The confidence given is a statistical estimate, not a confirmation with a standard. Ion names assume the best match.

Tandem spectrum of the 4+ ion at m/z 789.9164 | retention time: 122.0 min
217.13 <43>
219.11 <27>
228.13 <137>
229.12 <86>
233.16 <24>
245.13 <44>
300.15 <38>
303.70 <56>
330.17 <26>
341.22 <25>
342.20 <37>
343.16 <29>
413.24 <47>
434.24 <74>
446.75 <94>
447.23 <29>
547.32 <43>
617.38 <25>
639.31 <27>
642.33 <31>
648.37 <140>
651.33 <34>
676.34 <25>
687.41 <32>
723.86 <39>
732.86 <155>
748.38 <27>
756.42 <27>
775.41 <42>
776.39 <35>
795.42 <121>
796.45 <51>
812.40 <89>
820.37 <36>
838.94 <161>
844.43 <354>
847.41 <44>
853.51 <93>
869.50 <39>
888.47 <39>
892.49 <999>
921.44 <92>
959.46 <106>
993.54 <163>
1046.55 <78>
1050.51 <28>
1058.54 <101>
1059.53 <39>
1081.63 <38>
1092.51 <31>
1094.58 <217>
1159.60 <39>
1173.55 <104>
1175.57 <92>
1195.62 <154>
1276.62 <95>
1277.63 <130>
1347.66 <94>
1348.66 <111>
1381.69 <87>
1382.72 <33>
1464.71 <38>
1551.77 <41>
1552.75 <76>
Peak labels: 434.24 (y4), 547.32 (y5), 648.37 (y6), 795.42 (y7), 892.49 (y8), 446.75 (y8(2+)), 993.54 (y9), 1094.58 (y10), 1195.62 (y11), 1381.69 (y12), 756.42 (b7), 869.50 (b8), 651.33 (b12(2+)), 1464.71 (b13), 732.86 (b13(2+)), 838.94 (b15(2+)), 888.47 (b16(2+)), 245.13 (y2-NH3), 642.33 (b12-H2O(2+)), 723.86 (b13-H2O(2+)), 229.12 (DI internal), 300.15 (TTP internal), 342.20 (DIL internal)
Sequences that fit:
  VKDGKDILDTDTYIVVWTTTPFTITASR (99%)
Modified residues: none; Formula: C143H226N34O46; Precursor error: -0.8 ppm; Matched intensity: 52%; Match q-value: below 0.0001; Species: Streptococcus mutans; Observed mass: 3155.636 Da; Residues the ladder does not order: V1-I7, D9-T12, I14-V15, T25-R28

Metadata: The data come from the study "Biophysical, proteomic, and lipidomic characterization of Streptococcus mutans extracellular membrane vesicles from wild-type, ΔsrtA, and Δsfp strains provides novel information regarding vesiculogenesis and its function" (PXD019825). The sample material stems from Streptococcus mutans serotype C. Recorded for this sample: material: cytoplasmic membrane; medium: Terleckyj defined medium; genotype: srtA deletion. Protein cleavage by trypsin. These spectra were measured on Q Exactive HF.